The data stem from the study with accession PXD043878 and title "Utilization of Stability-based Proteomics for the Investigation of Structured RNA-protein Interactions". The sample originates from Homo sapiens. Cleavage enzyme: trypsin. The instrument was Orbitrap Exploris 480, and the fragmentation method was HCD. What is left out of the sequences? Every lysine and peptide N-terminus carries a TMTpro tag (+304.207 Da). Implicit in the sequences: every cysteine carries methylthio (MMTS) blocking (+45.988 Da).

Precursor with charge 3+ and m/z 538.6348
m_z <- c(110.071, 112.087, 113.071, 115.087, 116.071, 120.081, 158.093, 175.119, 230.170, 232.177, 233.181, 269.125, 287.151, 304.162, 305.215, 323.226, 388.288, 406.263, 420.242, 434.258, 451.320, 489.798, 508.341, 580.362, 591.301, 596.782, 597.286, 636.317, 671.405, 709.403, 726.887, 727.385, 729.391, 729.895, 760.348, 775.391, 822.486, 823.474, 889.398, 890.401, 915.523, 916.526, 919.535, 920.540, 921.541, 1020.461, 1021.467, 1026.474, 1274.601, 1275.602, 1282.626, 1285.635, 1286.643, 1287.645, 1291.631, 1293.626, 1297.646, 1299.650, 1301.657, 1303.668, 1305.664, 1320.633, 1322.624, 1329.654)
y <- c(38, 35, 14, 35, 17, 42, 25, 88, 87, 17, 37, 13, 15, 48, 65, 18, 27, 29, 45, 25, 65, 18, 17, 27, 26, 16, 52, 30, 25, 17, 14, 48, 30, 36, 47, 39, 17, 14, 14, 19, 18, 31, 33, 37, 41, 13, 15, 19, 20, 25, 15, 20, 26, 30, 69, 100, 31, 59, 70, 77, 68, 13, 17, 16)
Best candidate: ESDRLEEK
How sure: high, 90%
Competing matches: -
PTMs: only the fixed ones
Monoisotopic mass: 1612.8917 Da
Precursor mass error: -5.7 ppm
Source protein: LIM and calponin homology domains-containing protein 1 (LIMCH1, Q9UPQ0)
Protein positions: 889-896
Order taken from the database: S2-D3
Matched peaks: Imm-R-NH3 at 112.087, whole tag at 305.215, a1 at 406.263, b1 at 434.258, y1 at 451.320, y5²⁺ at 489.798, y2 at 580.362, b3 at 636.317, y3 at 709.403, b4-NH3 at 775.391, y4 at 822.486